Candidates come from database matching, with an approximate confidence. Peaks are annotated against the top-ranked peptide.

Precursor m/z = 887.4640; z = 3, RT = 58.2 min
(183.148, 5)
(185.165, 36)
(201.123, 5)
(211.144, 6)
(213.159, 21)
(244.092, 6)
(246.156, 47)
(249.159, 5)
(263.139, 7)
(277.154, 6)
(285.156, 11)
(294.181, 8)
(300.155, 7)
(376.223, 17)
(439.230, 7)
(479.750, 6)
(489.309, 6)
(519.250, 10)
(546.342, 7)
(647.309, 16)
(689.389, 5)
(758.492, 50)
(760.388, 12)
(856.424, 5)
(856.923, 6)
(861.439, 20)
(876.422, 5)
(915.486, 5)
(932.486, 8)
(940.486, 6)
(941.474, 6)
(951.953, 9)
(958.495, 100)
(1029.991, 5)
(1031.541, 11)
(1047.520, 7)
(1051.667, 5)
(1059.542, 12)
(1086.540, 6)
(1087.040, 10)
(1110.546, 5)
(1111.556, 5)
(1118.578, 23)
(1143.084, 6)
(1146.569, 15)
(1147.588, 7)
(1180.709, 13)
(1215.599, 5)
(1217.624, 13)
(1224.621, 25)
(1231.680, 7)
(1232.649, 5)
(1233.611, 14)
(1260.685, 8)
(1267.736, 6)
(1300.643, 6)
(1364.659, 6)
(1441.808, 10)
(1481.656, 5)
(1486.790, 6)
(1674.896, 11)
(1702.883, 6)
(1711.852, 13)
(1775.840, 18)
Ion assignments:
246.16: y2 +AR
519.25: y5 +TGD
647.31: y6 +Q
760.39: y7 +L
861.44: y8 +T
958.50: y9 +P
479.75: y9^2
1059.54: y10 +T
1146.57: y11 +S
1233.61: y12 +S
951.95: y18^2
1029.99: y19^2 +R
1086.54: y20^2 +L
1143.08: y21^2 +L
1224.62: y22^2 +Y
213.16: b2 +LV
376.22: b3 +Y
489.31: b4 +L
758.49: b6 +LR
1051.67: b9 +PPV
1180.71: b10 +E
1267.74: b11 +S
1702.88: b15
940.49: y9-18
941.47: y9-17
1215.60: y12-18
185.17: a2
1674.90: a15
244.09: int(GDA)
249.16: int(YL-28)
263.14: int(VY)
277.15: int(YL)
294.18: int(PPV)
300.16: int(TPT)
546.34: int(YLLR)
1087.04: y20^2 iso1
Top hit: LVYLLRPPVESC(cam)SSTPTLQTGDAR
P(correct): 99%
Mods: carbamidomethylation on C12
Calculated mass: 2659.3640 Da
Mass error: +2.3 ppm
Bond coverage: 17 of 23
Protein match: Golgi associated RAB2 interactor family member 3 (GARIN3, A0AC11CAZ1)
Protein's organism: Ovis aries
Observed mass: 2659.370 Da
Order taken from the database: L1-V2, P7-V9, T20-D22, A23-R24

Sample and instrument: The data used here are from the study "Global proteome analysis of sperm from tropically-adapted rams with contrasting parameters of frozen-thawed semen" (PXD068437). Derived from Ovis aries. Label-free shotgun proteomics of sperm from tropically adapted hair rams classified as high or low semen freezability based on the loss of post-thaw motility. Each ram contributed two pooled sperm samples, from odd- and even-numbered collection days, each run in technical duplicate. The aim was to find proteins linked to sperm cryotolerance. Proteolysis: trypsin. Tandem mass spectra were obtained on Q Exactive Plus.